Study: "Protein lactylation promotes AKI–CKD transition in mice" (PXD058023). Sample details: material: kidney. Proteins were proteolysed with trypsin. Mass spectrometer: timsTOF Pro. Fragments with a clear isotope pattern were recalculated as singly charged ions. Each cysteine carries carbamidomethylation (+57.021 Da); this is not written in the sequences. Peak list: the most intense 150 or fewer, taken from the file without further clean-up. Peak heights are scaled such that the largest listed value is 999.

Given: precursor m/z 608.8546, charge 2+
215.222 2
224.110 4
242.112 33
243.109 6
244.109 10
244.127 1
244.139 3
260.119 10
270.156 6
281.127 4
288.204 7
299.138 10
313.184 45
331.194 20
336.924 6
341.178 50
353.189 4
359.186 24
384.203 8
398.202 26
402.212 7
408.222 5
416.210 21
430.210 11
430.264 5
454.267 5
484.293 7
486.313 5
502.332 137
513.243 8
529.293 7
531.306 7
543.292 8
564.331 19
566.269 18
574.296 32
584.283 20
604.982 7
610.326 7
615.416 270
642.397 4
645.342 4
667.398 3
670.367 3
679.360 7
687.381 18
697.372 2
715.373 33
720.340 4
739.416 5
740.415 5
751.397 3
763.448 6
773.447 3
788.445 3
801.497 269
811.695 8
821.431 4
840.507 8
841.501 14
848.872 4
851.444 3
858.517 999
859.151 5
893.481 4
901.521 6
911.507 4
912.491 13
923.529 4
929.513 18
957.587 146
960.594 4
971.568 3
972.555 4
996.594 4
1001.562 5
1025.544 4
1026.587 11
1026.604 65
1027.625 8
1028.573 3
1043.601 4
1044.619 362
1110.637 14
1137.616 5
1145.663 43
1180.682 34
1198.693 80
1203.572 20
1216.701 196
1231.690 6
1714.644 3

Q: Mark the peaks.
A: y2 288.204, y3 502.332, y4 615.416, y5 801.497, y6 858.517, y7 957.587, y8 1044.619, y9 1145.663, b3 260.119, b4 359.186, b5 416.210, b7 715.373, b8 929.513, y6-NH3 841.501, y8-H2O 1026.604, y9-H2O^2 564.331, b3-H2O 242.112, b4-H2O 341.178, b5-H2O 398.202, b6-H2O 584.283, b7-H2O 697.372, b8-H2O 911.507, b8-NH3 912.491, b9-NH3 1025.544, a4 331.194, a7 687.381, parent 1216.701, internal SVG 244.127

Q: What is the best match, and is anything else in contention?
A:
1. ATSVGWLK[+86.0368]LR, 0.90